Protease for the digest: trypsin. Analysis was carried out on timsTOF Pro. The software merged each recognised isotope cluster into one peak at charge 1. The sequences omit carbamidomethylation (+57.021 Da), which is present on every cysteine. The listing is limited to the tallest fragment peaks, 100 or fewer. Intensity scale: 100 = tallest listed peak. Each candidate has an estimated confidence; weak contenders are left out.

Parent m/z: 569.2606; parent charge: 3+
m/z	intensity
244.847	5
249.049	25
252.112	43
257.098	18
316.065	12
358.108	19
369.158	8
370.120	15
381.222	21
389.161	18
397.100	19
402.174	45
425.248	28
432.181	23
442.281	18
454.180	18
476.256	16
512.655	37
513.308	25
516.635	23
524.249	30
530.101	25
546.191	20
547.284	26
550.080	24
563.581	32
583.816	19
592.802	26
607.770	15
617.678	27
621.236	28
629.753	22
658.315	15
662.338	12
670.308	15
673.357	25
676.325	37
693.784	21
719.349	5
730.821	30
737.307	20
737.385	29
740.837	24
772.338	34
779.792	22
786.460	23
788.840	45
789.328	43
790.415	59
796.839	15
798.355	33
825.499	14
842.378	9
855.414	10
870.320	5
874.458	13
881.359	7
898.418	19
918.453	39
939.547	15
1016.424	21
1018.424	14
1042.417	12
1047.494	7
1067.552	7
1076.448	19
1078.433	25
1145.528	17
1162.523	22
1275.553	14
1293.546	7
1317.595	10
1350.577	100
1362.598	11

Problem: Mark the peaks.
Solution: y8 2+ 524.249, y4 547.284, precursor-NH3 3+ 563.581, y5-H2O 658.315, y5 676.325, y12-H2O 2+ 730.821, y13 2+ 796.839, y7 918.453, y8 1047.494, y9 1162.523, y10-H2O 1275.553, y10 1293.546, y11 1350.577

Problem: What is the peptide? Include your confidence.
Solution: INQGMDEELERDEK 0.99

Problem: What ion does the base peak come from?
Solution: For m/z 1350.577, the assignment is y11: the last 11 residues (GMDEELERDEK), charge 1+.

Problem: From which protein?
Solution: Pyruvate dehydrogenase E1 component subunit beta, mitochondrial (Pdhb, Q9D051), residues 39 to 52.

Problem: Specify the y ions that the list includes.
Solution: y4, y5, y7, y8, y9, y10, y11 and y13.

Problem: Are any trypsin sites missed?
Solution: It contains 1, located after R11.